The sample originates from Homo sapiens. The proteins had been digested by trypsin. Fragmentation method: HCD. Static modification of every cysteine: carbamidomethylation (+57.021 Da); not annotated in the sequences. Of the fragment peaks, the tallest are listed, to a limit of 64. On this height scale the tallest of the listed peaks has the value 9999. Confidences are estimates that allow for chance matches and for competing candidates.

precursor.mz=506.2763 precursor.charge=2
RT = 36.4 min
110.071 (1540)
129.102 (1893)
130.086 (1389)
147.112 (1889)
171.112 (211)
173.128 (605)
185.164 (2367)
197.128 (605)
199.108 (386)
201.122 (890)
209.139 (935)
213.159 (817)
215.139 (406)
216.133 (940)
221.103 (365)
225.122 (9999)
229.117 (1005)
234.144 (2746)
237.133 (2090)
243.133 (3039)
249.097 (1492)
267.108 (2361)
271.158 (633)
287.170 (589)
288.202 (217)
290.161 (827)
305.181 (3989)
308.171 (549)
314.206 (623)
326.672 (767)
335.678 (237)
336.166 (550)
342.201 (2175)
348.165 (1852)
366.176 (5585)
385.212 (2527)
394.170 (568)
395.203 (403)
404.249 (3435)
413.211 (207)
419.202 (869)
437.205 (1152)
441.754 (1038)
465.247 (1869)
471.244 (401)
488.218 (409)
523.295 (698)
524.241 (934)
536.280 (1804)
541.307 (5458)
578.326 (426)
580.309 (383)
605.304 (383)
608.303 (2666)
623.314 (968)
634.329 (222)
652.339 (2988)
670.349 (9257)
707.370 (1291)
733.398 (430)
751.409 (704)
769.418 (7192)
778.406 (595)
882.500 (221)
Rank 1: [Acetyl]-SIVEHVASK
Match confidence: 0.99
Modifications: acetylation on the N-terminus
Molecular formula: C44H74N12O15
Share of listed intensity explained: 89%
Cleavages seen: 8 of 8
Source protein: Phosphoserine phosphatase (PSPH, P78330)
Organism: Homo sapiens
Neutral mass: 1010.538 Da
Fragment matches:
110.071 (1540) immonium H
129.102 (1893) y1-18
130.086 (1389) y1-17
147.112 (1889) y1
171.112 (211) internal VA
173.128 (605) unknown
185.164 (2367) internal IV-28
197.128 (605) unknown
199.108 (386) unknown
201.122 (890) internal VE-28
209.139 (935) internal HV-28
213.159 (817) internal IV
215.139 (406) a2
216.133 (940) y2-18
221.103 (365) unknown
225.122 (9999) b2-18
229.117 (1005) internal VE
234.144 (2746) y2
237.133 (2090) internal HV
243.133 (3039) b2
249.097 (1492) internal EH-18
267.108 (2361) internal EH
271.158 (633) y5^2
287.170 (589) y3-18
288.202 (217) unknown
290.161 (827) unknown
305.181 (3989) y3
308.171 (549) internal HVA
314.206 (623) a3
326.672 (767) y6-18^2
335.678 (237) y6^2
336.166 (550) unknown
342.201 (2175) b3
348.165 (1852) internal VEH-18
366.176 (5585) internal VEH
385.212 (2527) y7^2
394.170 (568) unknown
395.203 (403) internal HVAS
404.249 (3435) y4
413.211 (207) unknown
419.202 (869) unknown
437.205 (1152) unknown
441.754 (1038) y8^2
465.247 (1869) internal VEHV
471.244 (401) b4
488.218 (409) unknown
523.295 (698) y5-18
524.241 (934) unknown
536.280 (1804) unknown
541.307 (5458) y5
578.326 (426) unknown
580.309 (383) a5
605.304 (383) unknown
608.303 (2666) b5
623.314 (968) unknown
634.329 (222) unknown
652.339 (2988) y6-18
670.349 (9257) y6
707.370 (1291) b6
733.398 (430) unknown
751.409 (704) y7-18
769.418 (7192) y7
778.406 (595) b7
882.500 (221) y8